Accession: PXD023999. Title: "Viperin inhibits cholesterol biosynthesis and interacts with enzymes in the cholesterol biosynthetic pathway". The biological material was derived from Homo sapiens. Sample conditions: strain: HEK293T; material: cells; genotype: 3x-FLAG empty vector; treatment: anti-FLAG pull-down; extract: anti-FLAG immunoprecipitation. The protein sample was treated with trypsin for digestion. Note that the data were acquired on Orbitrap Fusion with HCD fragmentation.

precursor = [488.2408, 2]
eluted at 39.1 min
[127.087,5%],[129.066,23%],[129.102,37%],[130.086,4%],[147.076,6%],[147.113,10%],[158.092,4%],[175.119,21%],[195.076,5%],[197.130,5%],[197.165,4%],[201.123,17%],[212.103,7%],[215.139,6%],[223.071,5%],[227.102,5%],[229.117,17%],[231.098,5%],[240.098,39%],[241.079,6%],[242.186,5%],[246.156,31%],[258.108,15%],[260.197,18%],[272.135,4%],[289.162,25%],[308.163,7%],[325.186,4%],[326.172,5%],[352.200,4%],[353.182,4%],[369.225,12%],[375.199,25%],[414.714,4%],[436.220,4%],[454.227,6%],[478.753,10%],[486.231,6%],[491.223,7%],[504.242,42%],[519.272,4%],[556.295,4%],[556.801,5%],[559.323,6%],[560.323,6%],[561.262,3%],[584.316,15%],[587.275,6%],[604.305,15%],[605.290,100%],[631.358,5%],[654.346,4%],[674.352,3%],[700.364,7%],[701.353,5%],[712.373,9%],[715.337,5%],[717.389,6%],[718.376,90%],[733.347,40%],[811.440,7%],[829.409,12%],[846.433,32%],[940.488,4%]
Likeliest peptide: EQLTEEAR (high, 99%)
PTMs: none; Bonds covered: 7 of 7; Source protein: DnaJ homolog subfamily B member 11 (DNAJB11, Q9UBS4); Position in protein: 329-336; Taxon: Homo sapiens; Observed mass: 974.467 Da
Peak labels: 158.092 is y1-NH3; 175.119 is y1; 197.130 is LT-H2O internal; 215.139 is LT internal; 231.098 is TE internal; 240.098 is b2-H2O; 241.079 is b2-NH3; 246.156 is y2; 258.108 is b2; 353.182 is b3-H2O; 375.199 is y3; 414.714 is y7-H2O 2+; 454.227 is b4-H2O; 486.231 is y4-H2O; 504.242 is y4; 587.275 is y5-H2O; 605.290 is y5; 700.364 is y6-H2O; 701.353 is y6-NH3; 718.376 is y6; 829.409 is y7-NH3; 846.433 is y7
Further peaks fit a co-eluting peptide: VEAKPEVQSQPPR/3 at m/z 488.93, with 229.117 is b2; 369.225 is y3; 584.316 is y5; 654.346 is b6; 712.373 is y6; 811.440 is y7; 940.488 is y8